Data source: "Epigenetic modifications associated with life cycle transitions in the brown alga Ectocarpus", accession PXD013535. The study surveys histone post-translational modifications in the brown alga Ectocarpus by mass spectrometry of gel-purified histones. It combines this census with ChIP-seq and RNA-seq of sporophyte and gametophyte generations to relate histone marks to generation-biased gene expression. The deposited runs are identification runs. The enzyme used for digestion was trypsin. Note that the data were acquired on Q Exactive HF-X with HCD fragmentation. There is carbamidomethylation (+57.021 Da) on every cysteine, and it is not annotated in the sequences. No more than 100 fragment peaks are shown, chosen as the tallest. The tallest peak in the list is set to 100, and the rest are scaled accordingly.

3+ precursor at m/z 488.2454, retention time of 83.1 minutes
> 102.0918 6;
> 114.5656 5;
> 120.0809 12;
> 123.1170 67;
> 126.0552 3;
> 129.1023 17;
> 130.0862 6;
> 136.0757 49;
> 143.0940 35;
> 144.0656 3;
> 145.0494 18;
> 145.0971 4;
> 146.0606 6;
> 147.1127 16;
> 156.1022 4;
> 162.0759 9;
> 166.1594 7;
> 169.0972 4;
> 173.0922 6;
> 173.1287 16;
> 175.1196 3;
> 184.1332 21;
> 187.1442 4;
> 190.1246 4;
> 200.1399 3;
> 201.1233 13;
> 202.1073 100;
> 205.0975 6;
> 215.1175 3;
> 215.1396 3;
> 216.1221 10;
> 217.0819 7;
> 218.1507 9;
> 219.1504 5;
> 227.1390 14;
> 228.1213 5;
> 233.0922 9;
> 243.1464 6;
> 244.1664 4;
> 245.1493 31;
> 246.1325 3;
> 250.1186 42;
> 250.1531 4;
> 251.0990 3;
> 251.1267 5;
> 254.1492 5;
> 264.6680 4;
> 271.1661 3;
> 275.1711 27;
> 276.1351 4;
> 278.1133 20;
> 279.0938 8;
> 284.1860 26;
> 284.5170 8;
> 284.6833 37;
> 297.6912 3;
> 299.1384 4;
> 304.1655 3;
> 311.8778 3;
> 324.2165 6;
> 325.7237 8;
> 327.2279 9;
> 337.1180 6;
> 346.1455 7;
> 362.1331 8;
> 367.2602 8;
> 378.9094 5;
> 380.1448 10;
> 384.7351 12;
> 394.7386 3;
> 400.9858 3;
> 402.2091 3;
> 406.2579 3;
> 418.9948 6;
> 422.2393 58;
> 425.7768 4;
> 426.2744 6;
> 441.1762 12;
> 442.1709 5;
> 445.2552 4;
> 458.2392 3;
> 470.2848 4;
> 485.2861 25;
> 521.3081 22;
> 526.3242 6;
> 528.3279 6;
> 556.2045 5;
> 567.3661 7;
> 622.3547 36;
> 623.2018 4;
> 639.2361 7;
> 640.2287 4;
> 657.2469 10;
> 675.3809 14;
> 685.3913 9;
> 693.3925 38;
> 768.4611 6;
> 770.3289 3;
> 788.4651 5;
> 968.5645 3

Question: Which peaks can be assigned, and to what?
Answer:
147.1127: y1
218.1507: y2
275.1711: y3
422.2393: y4
521.3081: y5
622.3547: y6
693.3925: y7
278.1133: b2
441.1762: b3
556.2045: b4
657.2469: b5
770.3289: b6
129.1023: y1-H2O
130.0862: y1-NH3
200.1399: y2-H2O
201.1233: y2-NH3
675.3809: y7-H2O
788.4651: y8-H2O
394.7386: y8-H2O^2
445.2552: y9-H2O^2
639.2361: b5-H2O
640.2287: b5-NH3
250.1186: a2
276.1351: int(FGA)
304.1655: int(VFG)
362.1331: int(YDT-H2O)
380.1448: int(YDT)
120.0809: immonium F
136.0757: immonium Y

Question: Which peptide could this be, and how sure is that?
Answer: NYYDTLATVFGAK - 99%

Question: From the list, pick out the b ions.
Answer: b2, b3, b4, b5 and b6.

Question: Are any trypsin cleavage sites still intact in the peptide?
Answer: Missed sites: 0.